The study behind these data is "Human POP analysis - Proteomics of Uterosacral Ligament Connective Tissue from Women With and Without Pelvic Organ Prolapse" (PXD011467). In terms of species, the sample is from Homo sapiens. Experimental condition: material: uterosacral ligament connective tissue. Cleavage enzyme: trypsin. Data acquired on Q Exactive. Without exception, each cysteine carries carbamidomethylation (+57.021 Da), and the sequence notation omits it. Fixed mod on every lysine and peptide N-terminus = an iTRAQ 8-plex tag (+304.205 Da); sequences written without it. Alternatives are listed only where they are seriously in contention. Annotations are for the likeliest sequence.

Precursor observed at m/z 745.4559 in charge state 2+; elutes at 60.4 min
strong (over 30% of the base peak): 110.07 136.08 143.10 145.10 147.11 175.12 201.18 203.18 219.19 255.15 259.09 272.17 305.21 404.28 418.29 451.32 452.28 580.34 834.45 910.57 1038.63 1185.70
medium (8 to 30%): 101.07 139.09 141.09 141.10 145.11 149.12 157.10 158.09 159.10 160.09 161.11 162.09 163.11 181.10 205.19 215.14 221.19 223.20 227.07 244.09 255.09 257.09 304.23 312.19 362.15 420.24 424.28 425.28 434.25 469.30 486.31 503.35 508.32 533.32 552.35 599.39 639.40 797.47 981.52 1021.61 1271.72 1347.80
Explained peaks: y1 +R 175.12 | y2 +P 272.17 | y4 +TL 486.31 | y5 +L 599.39 | y8 +PTL 910.57 | y9 +Q 1038.63 | b2 +FQ 580.34 | y1-17 158.09 | y2-17 255.15 | y9-17 1021.61 | a1 424.28 | a2 552.35 | int(PTL) 312.19 | int(PTLL) 425.28 | immonium Q 101.07
Suggested sequence: FQPTLLTLPR
Estimated probability: 99%
Lower-ranked matches: n/a
Mods: only the fixed ones; Calculated mass: 1488.8971 Da; Precursor mass error: +0.1 ppm; Matched intensity: 26%; Cleavages seen: 6 of 9; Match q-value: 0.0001; Residues the ladder does not order: P3-L5, T7-L8